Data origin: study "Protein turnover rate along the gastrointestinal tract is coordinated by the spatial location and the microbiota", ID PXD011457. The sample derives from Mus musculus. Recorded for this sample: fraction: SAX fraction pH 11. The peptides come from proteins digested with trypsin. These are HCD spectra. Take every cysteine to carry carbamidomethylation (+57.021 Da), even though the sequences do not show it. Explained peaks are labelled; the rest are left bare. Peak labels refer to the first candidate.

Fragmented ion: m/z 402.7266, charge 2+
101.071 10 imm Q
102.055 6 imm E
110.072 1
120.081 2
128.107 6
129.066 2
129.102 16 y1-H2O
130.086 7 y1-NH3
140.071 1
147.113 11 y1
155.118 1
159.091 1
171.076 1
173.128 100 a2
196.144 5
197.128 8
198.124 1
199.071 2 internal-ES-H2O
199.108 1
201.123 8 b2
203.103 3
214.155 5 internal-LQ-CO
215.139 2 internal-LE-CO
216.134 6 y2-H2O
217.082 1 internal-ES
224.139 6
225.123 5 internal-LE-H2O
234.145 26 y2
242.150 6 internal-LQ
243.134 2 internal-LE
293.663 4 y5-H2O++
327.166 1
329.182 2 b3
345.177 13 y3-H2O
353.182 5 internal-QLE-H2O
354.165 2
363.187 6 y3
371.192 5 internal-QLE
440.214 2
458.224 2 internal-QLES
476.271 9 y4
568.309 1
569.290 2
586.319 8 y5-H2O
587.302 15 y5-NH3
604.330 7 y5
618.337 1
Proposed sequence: SLQLESK
Certainty: confident
PTMs: none
Calculated mass: 803.4389 Da
Explained intensity: 86%
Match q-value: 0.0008
Residues whose order the peaks leave open: S1-L2